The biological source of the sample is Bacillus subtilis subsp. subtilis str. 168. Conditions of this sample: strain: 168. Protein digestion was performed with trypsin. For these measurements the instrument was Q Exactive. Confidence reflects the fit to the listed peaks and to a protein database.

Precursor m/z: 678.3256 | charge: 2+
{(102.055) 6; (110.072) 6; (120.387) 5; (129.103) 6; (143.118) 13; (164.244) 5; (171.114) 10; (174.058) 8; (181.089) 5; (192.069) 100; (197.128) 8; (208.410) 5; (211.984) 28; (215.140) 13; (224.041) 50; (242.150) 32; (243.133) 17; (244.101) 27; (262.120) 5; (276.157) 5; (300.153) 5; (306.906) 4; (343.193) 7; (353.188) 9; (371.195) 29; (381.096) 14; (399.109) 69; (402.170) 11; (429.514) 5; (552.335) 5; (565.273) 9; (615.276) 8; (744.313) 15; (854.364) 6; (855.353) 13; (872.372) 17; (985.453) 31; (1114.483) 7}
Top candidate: AGLELQEEDHSK [confident]
Modifications: none
Elemental formula: C56H90N16O23
Backbone bonds with an ion: 6 of 11
Source protein: Protein AroA(G) (aroA, P39912)
Residues: 81-92
Protein's organism: Bacillus subtilis
Neutral mass: 1354.637 Da
Explained peaks:
242.150,b3
985.453,b9
371.195,b4
872.372,y7
744.313,y6
855.353,y7-NH3
353.188,b4-H2O
615.276,y5
1114.483,y9
129.103,y1-H2O
102.055,immonium E
854.364,y7-H2O
110.072,immonium H
300.153,internal-GLE